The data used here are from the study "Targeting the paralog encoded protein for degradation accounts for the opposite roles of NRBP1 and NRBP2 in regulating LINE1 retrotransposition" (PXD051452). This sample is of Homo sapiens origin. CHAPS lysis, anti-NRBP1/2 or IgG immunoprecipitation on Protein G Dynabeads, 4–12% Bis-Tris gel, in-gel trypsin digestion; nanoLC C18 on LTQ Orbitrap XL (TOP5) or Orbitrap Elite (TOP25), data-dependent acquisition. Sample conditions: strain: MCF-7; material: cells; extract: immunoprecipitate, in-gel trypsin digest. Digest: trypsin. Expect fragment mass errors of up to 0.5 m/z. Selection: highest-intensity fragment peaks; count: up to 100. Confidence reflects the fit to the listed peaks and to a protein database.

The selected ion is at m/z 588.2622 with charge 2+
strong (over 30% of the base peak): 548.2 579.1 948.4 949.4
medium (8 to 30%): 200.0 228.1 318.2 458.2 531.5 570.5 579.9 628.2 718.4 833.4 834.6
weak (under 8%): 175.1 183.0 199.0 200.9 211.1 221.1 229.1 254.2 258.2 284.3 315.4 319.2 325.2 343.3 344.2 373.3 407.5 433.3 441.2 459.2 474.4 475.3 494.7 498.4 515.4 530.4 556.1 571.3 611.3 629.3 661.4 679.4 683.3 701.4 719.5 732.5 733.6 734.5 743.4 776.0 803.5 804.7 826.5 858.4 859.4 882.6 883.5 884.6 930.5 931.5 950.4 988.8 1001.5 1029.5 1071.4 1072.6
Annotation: {"y1": 175.1, "y2": 318.2, "y3": 433.3, "y4": 548.2, "y5": 661.4, "y6": 718.4, "y7": 833.4, "y8": 948.4, "y9(2+)": 531.5, "b2": 228.1, "b3": 343.3, "b4": 458.2, "b6": 628.2, "b7": 743.4, "b8": 858.4, "y6-NH3": 701.4, "y8-H2O": 930.5, "b2-NH3": 211.1, "b3-H2O": 325.2, "b4-NH3": 441.2, "b6-NH3": 611.3, "a2": 200.0, "precursor-H2O(2+)": 579.1, "b4+i": 459.2, "b6+i": 629.3, "y6+i": 719.5, "y7+i": 834.6, "b8+i": 859.4, "y8+i": 949.4}
Possible sequences:
* NLDDGIDDE(+14.02)R | 90%
Chemical formula: C46H74N14O22
Share of listed intensity explained: 73%
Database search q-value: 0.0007
Measured neutral mass: 1174.510 Da
Order not shown by the fragments: none